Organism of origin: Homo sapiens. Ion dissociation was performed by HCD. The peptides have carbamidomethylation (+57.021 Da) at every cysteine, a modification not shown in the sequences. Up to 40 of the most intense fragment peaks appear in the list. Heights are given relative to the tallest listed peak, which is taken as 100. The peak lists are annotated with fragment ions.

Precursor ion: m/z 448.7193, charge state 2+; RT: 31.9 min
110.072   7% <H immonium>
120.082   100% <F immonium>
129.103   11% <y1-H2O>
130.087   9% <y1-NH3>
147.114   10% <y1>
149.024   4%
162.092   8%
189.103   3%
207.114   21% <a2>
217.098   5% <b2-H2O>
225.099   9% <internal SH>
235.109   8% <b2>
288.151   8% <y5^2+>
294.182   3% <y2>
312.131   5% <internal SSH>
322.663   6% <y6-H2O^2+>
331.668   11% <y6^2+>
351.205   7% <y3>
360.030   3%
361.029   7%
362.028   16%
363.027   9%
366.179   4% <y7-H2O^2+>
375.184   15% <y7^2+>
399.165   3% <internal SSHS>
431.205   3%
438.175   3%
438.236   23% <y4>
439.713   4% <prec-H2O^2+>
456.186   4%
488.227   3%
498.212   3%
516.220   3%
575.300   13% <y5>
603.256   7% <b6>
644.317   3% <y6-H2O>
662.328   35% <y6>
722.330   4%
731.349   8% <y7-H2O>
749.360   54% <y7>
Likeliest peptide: FSSHSGFK - 0.99
Mods: none
Elemental formula: C41H57N11O12
Error: +5.8 ppm
Share of listed intensity explained: 84%
Protein: E3 ubiquitin-protein ligase ZNRF1 (ZNRF1, Q8ND25)
Organism: Homo sapiens